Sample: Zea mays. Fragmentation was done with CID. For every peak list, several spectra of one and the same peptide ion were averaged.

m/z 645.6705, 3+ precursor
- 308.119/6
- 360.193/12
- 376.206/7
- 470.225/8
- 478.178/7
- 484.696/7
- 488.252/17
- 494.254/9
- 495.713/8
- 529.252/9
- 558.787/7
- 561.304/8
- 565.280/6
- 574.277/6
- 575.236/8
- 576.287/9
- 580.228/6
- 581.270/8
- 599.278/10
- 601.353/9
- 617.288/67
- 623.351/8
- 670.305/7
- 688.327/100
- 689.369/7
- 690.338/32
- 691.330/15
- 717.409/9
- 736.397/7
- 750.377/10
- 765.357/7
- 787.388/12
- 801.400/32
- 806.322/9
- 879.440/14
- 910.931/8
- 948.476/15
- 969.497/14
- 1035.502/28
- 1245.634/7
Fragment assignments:
360.193  y4
488.252  y5
576.287  b5
599.278  y6-H2O
617.288  y6
670.305  y7-H2O
688.327  y7
690.338  b6
691.330  b6 M+1
787.388  b7
801.400  y8
948.476  y9
969.497  b9-H2O
1035.502  y10
1245.634  y12
Possible sequences:
#1 LVYEANPLSFLAEQAGGR (confidence 99%)
Chemical formula: C87H135N23O27
Calculated monoisotopic mass: 1933.9898 Da
Bonds covered: 10 of 17
Residues whose order the peaks leave open: L1-A5, A15-R18